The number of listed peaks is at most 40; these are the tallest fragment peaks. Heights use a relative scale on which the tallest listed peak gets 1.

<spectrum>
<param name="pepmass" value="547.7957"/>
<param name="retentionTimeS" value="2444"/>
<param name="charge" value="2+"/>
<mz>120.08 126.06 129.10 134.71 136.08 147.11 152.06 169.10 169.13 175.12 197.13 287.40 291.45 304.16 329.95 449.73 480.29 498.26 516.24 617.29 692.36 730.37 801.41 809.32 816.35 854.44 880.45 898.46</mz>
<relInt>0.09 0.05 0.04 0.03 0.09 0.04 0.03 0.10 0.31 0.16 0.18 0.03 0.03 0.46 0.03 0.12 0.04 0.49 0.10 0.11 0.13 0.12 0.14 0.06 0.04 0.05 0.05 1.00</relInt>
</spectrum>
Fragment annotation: y(1) +R 175.12, y(2) +E 304.16, y(4) +PD 516.24, y(5) +T 617.29, y(6) +L 730.37, y(7) +A 801.41, y(8) +P 898.46, y(8)^2+ 449.73, y(9)^2+ +P 498.26, b(2) +VP 197.13, y(8)-H2O 880.45, a(2) 169.13, int. PA 169.10
Likeliest peptide: VPPALTPDER - 99%
Modified residues: none; Chemical formula: C48H79N13O16; Theoretical neutral mass: 1093.5768 Da; Share of listed intensity explained: 80%; Backbone bonds with an ion: 8 of 9; Species: Cupriavidus metallidurans; Residues whose order the peaks leave open: P7-D8

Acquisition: The sample was sourced from Cupriavidus metallidurans CH34. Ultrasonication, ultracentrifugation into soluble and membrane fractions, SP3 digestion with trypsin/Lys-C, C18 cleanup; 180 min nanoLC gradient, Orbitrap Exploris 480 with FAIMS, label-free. The protein sample was treated with trypsin for digestion. Peptides were fragmented with HCD and the spectra were recorded on Orbitrap Exploris 480.